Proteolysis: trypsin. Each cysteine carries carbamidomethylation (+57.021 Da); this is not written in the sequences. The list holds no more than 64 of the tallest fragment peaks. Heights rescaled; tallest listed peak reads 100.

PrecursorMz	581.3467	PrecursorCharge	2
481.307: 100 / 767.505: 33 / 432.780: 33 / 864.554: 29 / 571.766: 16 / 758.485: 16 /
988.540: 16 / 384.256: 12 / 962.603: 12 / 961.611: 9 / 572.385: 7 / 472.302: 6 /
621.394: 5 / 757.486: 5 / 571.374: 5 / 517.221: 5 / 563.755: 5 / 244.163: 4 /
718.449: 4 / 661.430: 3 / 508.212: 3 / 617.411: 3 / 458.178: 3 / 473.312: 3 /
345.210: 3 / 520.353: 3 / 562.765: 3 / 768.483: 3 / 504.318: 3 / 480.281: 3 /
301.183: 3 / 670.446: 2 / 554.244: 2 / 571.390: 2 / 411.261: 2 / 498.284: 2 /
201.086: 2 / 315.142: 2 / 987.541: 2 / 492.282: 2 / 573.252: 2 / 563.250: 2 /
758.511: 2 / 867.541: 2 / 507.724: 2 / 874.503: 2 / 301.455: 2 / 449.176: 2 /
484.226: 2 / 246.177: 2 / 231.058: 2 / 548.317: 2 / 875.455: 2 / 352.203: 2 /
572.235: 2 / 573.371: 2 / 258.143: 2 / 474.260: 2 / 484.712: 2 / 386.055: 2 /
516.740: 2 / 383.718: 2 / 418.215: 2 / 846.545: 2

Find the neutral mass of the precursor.
Neutral mass: 1160.679 Da; formula: (m/z − 1.00728) × 2.

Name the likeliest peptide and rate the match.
{"EAPPPVLLTPK": "firm"}

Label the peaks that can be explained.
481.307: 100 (y9 2+) / 767.505: 33 (y7) / 432.780: 33 (y8 2+) / 864.554: 29 (y8) / 571.766: 16 (unknown) / 758.485: 16 (unknown) /
988.540: 16 (unknown) / 384.256: 12 (y7 2+) / 962.603: 12 (unknown) / 961.611: 9 (y9) / 572.385: 7 (unknown) / 472.302: 6 (y9-H2O 2+) /
621.394: 5 (internal PPVLLT) / 757.486: 5 (unknown) / 571.374: 5 (y5) / 517.221: 5 (unknown) / 563.755: 5 (unknown) / 244.163: 4 (y2) /
718.449: 4 (unknown) / 661.430: 3 (unknown) / 508.212: 3 (unknown) / 617.411: 3 (unknown) / 458.178: 3 (unknown) / 473.312: 3 (unknown) /
345.210: 3 (y3) / 520.353: 3 (unknown) / 562.765: 3 (unknown) / 768.483: 3 (unknown) / 504.318: 3 (internal PPPVL) / 480.281: 3 (unknown) /
301.183: 3 (unknown) / 670.446: 2 (y6) / 554.244: 2 (unknown) / 571.390: 2 (unknown) / 411.261: 2 (unknown) / 498.284: 2 (unknown) /
201.086: 2 (b2) / 315.142: 2 (unknown) / 987.541: 2 (unknown) / 492.282: 2 (unknown) / 573.252: 2 (unknown) / 563.250: 2 (unknown) /
758.511: 2 (unknown) / 867.541: 2 (unknown) / 507.724: 2 (unknown) / 874.503: 2 (unknown) / 301.455: 2 (unknown) / 449.176: 2 (unknown) /
484.226: 2 (unknown) / 246.177: 2 (unknown) / 231.058: 2 (unknown) / 548.317: 2 (unknown) / 875.455: 2 (unknown) / 352.203: 2 (unknown) /
572.235: 2 (unknown) / 573.371: 2 (unknown) / 258.143: 2 (unknown) / 474.260: 2 (unknown) / 484.712: 2 (unknown) / 386.055: 2 (unknown) /
516.740: 2 (unknown) / 383.718: 2 (unknown) / 418.215: 2 (unknown) / 846.545: 2 (y8-H2O)

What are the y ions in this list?
y2, y3, y5, y6, y7, y8 and y9.